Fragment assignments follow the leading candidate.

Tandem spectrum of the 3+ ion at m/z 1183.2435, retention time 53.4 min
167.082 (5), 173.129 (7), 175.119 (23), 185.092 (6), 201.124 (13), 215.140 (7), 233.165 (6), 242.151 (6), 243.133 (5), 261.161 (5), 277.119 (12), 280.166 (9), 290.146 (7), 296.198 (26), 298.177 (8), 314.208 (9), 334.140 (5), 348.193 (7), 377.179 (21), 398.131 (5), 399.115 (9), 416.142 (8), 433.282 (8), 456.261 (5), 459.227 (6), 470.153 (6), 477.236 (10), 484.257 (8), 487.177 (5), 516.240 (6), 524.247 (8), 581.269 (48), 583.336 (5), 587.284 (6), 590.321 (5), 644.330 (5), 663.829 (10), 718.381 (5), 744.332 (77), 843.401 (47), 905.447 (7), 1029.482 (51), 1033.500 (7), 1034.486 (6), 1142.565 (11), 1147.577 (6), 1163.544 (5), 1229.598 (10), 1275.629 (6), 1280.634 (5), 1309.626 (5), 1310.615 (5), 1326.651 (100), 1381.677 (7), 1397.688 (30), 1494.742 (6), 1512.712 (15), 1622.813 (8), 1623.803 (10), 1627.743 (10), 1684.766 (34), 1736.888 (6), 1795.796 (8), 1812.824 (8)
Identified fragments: [(1326.651, "y11"), (744.332, "y6"), (1029.482, "y8"), (581.269, "y5"), (843.401, "y7"), (1684.766, "y15"), (1397.688, "y12"), (296.198, "b3-H2O"), (175.119, "y1"), (377.179, "y3"), (1512.712, "y13"), (201.124, "b2"), (277.119, "int. FE"), (1142.565, "y9"), (1229.598, "y10"), (663.829, "y11^2"), (477.236, "int. SLFE"), (1623.803, "b15 iso1"), (1627.743, "y14"), (280.166, "int. PSL-H2O"), (314.208, "b3"), (298.177, "int. PSL"), (1795.796, "y16-NH3"), (1812.824, "y16"), (416.142, "int. QGDD"), (524.247, "y4"), (1622.813, "b15"), (484.257, "int. PSLW"), (290.146, "y2"), (348.193, "int. SLF"), (173.129, "a2"), (215.140, "int. TI"), (233.165, "int. LF-CO"), (242.151, "int. IQ"), (185.092, "int. PS"), (1147.577, "b11-H2O"), (1275.629, "y23-H2O^2"), (1309.626, "y11-NH3"), (334.140, "int. FEG"), (243.133, "int. IE"), (167.082, "int. PS-H2O"), (590.321, "b5"), (261.161, "int. LF"), (718.381, "b7")]
Peptide: ISLFEGAN[Deamidated]FKGNTIEIQGDDAPSLWVYGFSDR (tentative); alternatively ISLFEGANFKGN[Deamidated]TIEIQGDDAPSLWVYGFSDR (speculative)
The site of the modification is ambiguous.
Neutral mass: 3546.709 Da

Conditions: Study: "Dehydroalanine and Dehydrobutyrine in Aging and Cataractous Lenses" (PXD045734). The sample under study is from Homo sapiens. The sample: material: lens fiber cells; extract: urea-insoluble fraction; lens region: inner nucleus. Digested with trypsin. MS/MS on Q Exactive, fragmentation by HCD.